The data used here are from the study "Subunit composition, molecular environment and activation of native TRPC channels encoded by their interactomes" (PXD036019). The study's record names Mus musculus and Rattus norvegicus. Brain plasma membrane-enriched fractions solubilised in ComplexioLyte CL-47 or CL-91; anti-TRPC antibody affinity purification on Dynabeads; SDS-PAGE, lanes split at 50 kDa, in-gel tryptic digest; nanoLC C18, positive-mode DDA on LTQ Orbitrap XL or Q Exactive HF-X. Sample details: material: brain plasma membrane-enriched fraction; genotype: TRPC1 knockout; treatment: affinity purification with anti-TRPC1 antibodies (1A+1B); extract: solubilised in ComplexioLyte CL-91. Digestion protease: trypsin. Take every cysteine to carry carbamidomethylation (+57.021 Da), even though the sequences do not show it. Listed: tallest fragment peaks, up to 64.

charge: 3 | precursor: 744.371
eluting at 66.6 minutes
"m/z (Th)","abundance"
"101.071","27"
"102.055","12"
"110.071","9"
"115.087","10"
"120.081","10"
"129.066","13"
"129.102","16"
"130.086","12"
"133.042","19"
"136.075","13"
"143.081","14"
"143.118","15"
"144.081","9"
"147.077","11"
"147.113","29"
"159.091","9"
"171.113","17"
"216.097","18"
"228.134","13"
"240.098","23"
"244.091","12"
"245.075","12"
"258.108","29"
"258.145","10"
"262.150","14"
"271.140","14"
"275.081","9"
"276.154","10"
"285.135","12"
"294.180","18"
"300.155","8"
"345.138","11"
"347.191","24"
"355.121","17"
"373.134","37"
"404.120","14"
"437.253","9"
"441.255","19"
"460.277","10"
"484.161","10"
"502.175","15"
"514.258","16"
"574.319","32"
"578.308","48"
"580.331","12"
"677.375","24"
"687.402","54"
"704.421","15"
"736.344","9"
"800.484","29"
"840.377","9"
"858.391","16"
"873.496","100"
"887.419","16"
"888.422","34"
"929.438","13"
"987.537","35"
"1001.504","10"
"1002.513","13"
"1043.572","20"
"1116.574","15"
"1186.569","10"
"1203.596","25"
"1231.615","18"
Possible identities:
1. AAQSGVSQEAVCNEIINIAEK	99%
Chemical formula: C92H155N27O35S; Matched intensity: 39%; Cleavages seen: 14 of 20; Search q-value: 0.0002; Taxon: Mus musculus; Neutral mass: 2230.091 Da
Fragment ions: 101.071 (immonium Q), 102.055 (immonium E), 115.087 (a2), 129.102 (y1-H2O), 130.086 (y1-NH3), 133.042 (immonium C(cam)), 143.081 (b2), 147.113 (y1), 258.145 (y2-H2O), 271.140 (b3), 276.154 (y2), 300.155 (int. EAV), 345.138 (int. SQE), 347.191 (y3), 404.120 (int. CNE), 460.277 (y4), 514.258 (b6), 574.319 (y5), 687.402 (y6), 800.484 (y7), 840.377 (b9-H2O), 858.391 (b9), 929.438 (b10), 1043.572 (y9), 1186.569 (y10-NH3), 1203.596 (y10)